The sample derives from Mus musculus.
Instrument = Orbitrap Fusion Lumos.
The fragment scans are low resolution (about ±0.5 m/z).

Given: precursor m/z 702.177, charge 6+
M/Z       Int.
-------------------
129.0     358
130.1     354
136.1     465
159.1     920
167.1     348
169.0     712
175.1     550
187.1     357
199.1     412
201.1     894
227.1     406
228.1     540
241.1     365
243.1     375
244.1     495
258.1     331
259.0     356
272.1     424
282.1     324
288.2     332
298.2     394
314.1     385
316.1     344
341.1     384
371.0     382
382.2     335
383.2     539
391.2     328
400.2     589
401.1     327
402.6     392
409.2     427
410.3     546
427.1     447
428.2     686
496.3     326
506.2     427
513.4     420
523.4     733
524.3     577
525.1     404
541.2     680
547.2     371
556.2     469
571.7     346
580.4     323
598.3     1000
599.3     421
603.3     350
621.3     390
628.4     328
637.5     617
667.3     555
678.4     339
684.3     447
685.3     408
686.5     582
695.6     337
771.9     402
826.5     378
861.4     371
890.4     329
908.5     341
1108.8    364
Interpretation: unassigned
Observed mass: 4207.018 Da